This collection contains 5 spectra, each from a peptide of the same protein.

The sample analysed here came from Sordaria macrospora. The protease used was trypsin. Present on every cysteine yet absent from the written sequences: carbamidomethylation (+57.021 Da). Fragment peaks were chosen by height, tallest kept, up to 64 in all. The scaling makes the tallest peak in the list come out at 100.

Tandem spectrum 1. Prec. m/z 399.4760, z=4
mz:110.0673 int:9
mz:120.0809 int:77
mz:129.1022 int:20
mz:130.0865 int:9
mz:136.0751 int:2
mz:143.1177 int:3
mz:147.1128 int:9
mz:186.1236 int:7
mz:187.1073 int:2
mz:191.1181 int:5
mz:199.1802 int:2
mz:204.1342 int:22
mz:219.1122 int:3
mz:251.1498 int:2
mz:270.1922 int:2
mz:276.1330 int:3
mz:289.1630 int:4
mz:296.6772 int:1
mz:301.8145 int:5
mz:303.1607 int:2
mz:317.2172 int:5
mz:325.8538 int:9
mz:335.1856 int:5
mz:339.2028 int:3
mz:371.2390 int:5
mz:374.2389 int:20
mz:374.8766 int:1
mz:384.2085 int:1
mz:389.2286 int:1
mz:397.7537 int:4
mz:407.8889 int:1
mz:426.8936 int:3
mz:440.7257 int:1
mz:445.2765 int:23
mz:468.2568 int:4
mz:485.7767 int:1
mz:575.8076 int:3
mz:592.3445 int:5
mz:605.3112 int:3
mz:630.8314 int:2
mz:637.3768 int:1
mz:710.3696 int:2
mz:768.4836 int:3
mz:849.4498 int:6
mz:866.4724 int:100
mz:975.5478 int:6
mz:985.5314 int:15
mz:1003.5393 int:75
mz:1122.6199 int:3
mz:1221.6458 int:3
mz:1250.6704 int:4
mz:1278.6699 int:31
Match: RLEVRPDHFAGLGK - high
Interpreted peaks:
147.11	y1
204.13	y2
317.22	y3
374.24	y4
445.28	y5
592.34	y6
296.68	y6(2+)
270.19	b2
1003.54	b8
335.19	b8(3+)
575.81	b9(2+)
384.21	b9(3+)
1221.65	b10
407.89	b10(3+)
1278.67	b11
426.89	b11(3+)
129.10	y1-18
130.09	y1-17
186.12	y2-18
187.11	y2-17
191.12	b3-18(2+)
637.38	b5-17
849.45	b7-17
985.53	b8-18
630.83	b11-18(2+)
371.24	a3
975.55	a8
1250.67	a11
219.11	int FA
276.13	int FAG
468.26	int VRPD
120.08	immonium F

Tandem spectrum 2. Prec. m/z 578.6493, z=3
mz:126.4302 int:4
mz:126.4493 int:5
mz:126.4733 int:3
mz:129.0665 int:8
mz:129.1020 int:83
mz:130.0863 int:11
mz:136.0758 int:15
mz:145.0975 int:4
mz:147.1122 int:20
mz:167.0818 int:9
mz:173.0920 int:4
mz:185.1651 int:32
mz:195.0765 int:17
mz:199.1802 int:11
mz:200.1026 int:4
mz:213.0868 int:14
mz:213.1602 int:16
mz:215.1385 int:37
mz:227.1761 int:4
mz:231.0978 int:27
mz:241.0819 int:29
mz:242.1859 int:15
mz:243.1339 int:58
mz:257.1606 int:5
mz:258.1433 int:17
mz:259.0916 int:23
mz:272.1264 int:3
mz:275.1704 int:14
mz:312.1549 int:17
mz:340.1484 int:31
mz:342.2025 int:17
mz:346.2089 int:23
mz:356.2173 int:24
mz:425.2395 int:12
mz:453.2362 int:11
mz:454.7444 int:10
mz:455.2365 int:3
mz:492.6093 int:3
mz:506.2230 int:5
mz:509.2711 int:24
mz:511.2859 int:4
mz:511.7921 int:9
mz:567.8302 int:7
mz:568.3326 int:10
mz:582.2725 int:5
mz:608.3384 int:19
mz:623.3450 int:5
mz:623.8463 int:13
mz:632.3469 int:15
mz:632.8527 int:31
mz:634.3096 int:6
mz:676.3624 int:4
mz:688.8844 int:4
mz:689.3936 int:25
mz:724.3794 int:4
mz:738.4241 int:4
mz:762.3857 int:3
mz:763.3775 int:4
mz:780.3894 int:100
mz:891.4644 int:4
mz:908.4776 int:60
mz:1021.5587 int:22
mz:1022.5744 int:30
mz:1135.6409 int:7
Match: EEVIEILKGDVYAQK - high
Interpreted peaks:
147.11	y1
275.17	y2
346.21	y3
509.27	y4
608.34	y5
780.39	y7
908.48	y8
454.74	y8(2+)
1021.56	y9
511.29	y9(2+)
567.83	y10(2+)
632.35	y11(2+)
688.88	y12(2+)
738.42	y13(2+)
259.09	b2
129.10	y1-18
130.09	y1-17
257.16	y2-18
258.14	y2-17
762.39	y7-18
891.46	y8-17
623.35	y11-18(2+)
241.08	b2-18
340.15	b3-18
453.24	b4-18
582.27	b5-18
231.10	a2
185.17	int VI-28
199.18	int IL-28
200.10	int AQ
213.16	int VI
215.14	int IE-28
227.18	int IL
242.19	int LK
243.13	int IE
342.20	int EVI
356.22	int IEI
136.08	immonium Y

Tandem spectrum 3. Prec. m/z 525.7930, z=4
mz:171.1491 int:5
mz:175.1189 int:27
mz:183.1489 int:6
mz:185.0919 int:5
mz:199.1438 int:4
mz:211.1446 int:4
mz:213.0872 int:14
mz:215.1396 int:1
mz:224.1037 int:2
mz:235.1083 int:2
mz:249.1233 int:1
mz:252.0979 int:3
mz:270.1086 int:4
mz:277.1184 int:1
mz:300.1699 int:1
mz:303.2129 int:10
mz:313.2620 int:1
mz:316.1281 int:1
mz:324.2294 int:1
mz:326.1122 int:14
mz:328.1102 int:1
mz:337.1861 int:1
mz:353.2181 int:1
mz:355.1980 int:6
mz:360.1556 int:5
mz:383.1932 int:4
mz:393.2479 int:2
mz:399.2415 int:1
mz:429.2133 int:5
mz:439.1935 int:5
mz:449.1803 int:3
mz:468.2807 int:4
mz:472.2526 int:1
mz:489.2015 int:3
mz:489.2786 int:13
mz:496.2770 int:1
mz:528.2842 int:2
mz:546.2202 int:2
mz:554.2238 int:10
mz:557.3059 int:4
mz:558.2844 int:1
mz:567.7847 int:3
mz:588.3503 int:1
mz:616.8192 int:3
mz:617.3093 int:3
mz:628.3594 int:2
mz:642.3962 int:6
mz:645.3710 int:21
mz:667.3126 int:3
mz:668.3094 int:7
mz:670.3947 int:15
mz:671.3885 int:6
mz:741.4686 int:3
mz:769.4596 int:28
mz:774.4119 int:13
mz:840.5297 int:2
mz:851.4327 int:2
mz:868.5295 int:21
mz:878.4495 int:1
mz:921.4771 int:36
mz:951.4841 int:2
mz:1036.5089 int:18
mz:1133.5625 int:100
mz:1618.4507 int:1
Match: KIEWLVVVPDFEGVGEKR - high
Interpreted peaks:
175.12	y1
303.21	y2
489.28	y4
588.35	y5
645.37	y6
774.41	y7
921.48	y8
1036.51	y9
1133.56	y10
616.82	y11(2+)
557.31	b4
670.39	b5
769.46	b6
868.53	b7
472.25	y4-17
558.28	y10-18(2+)
353.22	b3-18
642.40	a5
741.47	a6
840.53	a7
171.15	int VV-28
185.09	int PD-28
199.14	int VV
213.09	int PD
249.12	int FE-28
277.12	int FE
300.17	int WL
316.13	int EW
360.16	int PDF
399.24	int WLV
429.21	int IEW
489.20	int PDFE
528.28	int EWLV
546.22	int PDFEG

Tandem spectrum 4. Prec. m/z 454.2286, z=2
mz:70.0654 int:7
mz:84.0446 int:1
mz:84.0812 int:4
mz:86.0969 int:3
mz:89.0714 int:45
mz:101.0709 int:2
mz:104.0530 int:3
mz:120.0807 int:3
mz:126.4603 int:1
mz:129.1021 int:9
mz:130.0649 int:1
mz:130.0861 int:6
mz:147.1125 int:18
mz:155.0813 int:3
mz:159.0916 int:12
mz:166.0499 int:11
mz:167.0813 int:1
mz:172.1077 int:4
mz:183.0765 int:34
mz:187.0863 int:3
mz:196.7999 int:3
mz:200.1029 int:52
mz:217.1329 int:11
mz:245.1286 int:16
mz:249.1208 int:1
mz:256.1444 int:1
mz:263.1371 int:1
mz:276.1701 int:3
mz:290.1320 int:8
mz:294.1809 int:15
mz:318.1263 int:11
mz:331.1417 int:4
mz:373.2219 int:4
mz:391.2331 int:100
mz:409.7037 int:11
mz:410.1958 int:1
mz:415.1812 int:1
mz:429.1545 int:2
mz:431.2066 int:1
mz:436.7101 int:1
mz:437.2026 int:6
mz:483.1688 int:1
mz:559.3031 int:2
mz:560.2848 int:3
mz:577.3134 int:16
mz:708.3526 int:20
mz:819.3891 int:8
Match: AQMWPFK - high
Interpreted peaks:
147.11	y1
294.18	y2
391.23	y3
577.31	y4
708.35	y5
200.10	b2
331.14	b3
129.10	y1-18
130.09	y1-17
276.17	y2-18
373.22	y3-18
559.30	y4-18
560.28	y4-17
819.39	y6-17
410.20	y6-17(2+)
183.08	b2-17
172.11	a2
217.13	int PF-28
245.13	int PF
290.13	int MW-28
318.13	int MW
415.18	int MWP
431.21	int WPF
70.07	immonium P
84.04	immonium Q-17
84.08	immonium K-17
101.07	immonium Q
104.05	immonium M
120.08	immonium F
159.09	immonium W

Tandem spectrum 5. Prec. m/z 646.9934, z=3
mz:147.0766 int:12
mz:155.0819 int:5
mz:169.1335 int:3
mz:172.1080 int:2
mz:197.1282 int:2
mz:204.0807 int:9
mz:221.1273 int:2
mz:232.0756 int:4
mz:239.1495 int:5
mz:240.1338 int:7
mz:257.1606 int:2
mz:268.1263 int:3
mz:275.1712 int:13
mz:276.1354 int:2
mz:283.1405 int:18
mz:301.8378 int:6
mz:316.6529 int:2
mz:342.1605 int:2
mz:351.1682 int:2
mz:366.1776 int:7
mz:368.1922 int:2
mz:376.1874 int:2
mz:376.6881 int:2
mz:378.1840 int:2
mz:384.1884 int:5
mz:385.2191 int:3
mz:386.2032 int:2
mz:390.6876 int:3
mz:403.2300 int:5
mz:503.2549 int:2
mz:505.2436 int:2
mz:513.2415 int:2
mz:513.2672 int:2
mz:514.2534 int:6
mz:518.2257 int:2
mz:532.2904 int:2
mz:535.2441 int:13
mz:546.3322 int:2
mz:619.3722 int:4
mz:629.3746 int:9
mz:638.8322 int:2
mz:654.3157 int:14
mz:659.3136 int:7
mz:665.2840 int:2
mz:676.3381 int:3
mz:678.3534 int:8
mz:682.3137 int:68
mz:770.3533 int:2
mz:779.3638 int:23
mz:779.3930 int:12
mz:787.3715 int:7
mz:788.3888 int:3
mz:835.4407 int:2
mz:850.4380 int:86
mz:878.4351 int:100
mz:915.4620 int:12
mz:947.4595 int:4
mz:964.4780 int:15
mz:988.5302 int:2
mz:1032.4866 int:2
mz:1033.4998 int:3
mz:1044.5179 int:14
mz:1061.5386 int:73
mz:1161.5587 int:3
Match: CAFRFPVPGQTFQQKQ - high
Interpreted peaks:
147.08	y1
275.17	y2
403.23	y3
678.35	y5
964.48	y8
1061.54	y9
232.08	b2
535.24	b4
268.13	b4(2+)
682.31	b5
779.36	b6
878.44	b7
257.16	y2-18
385.22	y3-18
386.20	y3-17
947.46	y8-17
1044.52	y9-17
665.28	b5-17
204.08	a2
654.32	a5
850.44	a7
155.08	int PG
169.13	int PV-28
197.13	int PV
276.14	int FQ
283.14	int PGQ
384.19	int PGQT
505.24	int QTFQ
532.29	int FQQK
659.31	int PGQTFQ

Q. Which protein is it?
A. YCII-related domain-containing protein (SMACR_05525, A0A8S8ZXJ2).

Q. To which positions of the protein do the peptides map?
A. KIEWLVVVPDFEGVGEKR (75-92), RLEVRPDHFAGLGK (92-105), EEVIEILKGDVYAQK (146-160), AQMWPFK (168-174), CAFRFPVPGQTFQQKQ (175-190).

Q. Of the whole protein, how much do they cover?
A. Covered residues: 69/190 (36%).